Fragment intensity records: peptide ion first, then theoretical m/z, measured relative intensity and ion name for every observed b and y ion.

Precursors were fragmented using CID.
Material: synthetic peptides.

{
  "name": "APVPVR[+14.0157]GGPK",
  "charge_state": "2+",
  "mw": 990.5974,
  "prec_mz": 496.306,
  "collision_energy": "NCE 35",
  "peakList": [[169.097, 13, "b2"], [244.166, 2, "y2"], [268.166, 13, "b3"], [358.208, 2, "y4"], [362.727, 56, "y7++"], [412.261, 24, "y8++"], [423.253, 2, "b9++"], [460.787, 29, "y9++"], [464.287, 6, "b5"], [528.325, 2, "y5"], [627.394, 3, "y6"], [634.404, 2, "b6"], [724.446, 100, "y7"], [748.446, 4, "b8"], [823.515, 12, "y8"]]
}

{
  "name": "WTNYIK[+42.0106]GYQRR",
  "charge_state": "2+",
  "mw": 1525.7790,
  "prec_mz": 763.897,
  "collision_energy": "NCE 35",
  "peakList": [[288.134, 21, "b2"], [331.220, 7, "y2"], [402.177, 17, "b3"], [424.719, 24, "b6++"], [453.229, 6, "b7++"], [459.279, 8, "y3"], [481.780, 11, "y7++"], [563.312, 52, "y8++"], [565.241, 38, "b4"], [598.790, 12, "b9++"], [620.333, 63, "y9++"], [622.342, 11, "y4"], [670.857, 46, "y10++"], [676.841, 16, "b10++"], [678.325, 33, "b5"], [679.363, 34, "y5"], [848.430, 20, "b6"], [849.469, 34, "y6"], [905.452, 2, "b7"], [962.553, 12, "y7"], [1068.515, 6, "b8"], [1125.616, 5, "y8"], [1196.573, 4, "b9"], [1239.659, 7, "y9"], [1340.707, 2, "y10"], [1352.675, 100, "b10"]]
}

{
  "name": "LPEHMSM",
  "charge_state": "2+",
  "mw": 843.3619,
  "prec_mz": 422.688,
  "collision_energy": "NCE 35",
  "peakList": [[150.058, 16, "y1"], [211.144, 14, "b2"], [237.090, 37, "y2"], [239.126, 3, "b4++"], [253.099, 4, "y4++"], [304.647, 4, "b5++"], [317.620, 8, "y5++"], [340.187, 6, "b3"], [348.163, 31, "b6++"], [366.146, 100, "y6++"], [368.131, 10, "y3"], [477.246, 13, "b4"], [505.190, 6, "y4"], [608.286, 25, "b5"], [634.232, 23, "y5"], [695.318, 42, "b6"], [731.285, 66, "y6"]]
}

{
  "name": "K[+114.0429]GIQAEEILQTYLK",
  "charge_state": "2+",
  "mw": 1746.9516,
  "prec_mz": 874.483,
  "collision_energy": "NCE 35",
  "peakList": [[260.197, 4, "y2"], [300.167, 8, "b2"], [413.251, 43, "b3"], [423.260, 15, "y3"], [524.308, 54, "y4"], [541.309, 24, "b4"], [548.803, 2, "b9++"], [568.814, 1, "y9++"], [612.346, 26, "b5"], [652.366, 35, "y5"], [663.357, 4, "b11++"], [668.361, 1, "y11++"], [724.903, 8, "y12++"], [741.389, 23, "b6"], [744.888, 5, "b12++"], [753.414, 1, "y13++"], [765.451, 63, "y6"], [801.430, 5, "b13++"], [878.535, 8, "y7"], [983.516, 35, "b8"], [1007.577, 43, "y8"], [1096.600, 34, "b9"], [1136.620, 66, "y9"], [1207.657, 100, "y10"], [1224.658, 27, "b10"], [1325.706, 14, "b11"], [1335.715, 61, "y11"], [1448.800, 21, "y12"], [1488.769, 12, "b12"], [1505.821, 12, "y13"], [1601.853, 9, "b13"]]
}

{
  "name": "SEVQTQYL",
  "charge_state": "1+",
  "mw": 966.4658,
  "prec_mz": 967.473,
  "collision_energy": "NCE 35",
  "peakList": [[295.165, 2, "y2"], [316.150, 2, "b3"], [423.224, 2, "y3"], [444.209, 5, "b4"], [524.271, 8, "y4"], [545.257, 18, "b5"], [652.330, 11, "y5"], [673.315, 48, "b6"], [751.398, 12, "y6"], [836.378, 100, "b7"]]
}